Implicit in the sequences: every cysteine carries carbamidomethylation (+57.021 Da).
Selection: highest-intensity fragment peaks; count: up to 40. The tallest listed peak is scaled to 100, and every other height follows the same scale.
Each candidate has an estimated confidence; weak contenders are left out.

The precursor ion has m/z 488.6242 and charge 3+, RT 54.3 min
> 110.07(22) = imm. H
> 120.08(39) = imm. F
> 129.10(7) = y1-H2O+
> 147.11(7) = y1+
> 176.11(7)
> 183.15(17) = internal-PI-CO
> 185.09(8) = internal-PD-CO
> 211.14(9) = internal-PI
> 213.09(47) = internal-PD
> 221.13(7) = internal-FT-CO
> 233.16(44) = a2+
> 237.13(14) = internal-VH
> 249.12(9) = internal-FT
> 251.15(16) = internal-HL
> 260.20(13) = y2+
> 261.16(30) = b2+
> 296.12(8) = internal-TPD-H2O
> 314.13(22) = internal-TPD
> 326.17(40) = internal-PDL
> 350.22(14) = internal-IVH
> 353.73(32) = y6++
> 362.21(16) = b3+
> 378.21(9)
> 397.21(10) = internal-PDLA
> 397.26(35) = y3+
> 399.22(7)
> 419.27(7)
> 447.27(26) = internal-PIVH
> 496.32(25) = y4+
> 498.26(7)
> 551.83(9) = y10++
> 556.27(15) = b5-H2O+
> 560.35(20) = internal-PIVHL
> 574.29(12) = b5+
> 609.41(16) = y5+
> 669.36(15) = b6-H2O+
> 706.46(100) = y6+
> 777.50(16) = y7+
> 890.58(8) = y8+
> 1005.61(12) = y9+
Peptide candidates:
#1 IFTPDLAPIVHLK (99%)
Calculated monoisotopic mass: 1462.8548 Da; Matched intensity: 95%; Precursor neutral mass: 1462.851 Da; Residues the ladder does not order: I1-F2

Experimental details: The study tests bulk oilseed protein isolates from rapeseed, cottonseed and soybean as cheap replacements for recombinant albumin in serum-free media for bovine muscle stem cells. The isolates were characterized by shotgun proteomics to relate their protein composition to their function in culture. Conditions of this sample: organism: Glycine max; material: soybean protein isolate; extract: alkaline extraction, acid precipitation, soluble at pH 7.2, ultrafiltration 3 kDa. Proteins were cut into peptides with trypsin. The measurements used Orbitrap Exploris 480 as the mass spectrometer and HCD for fragmentation.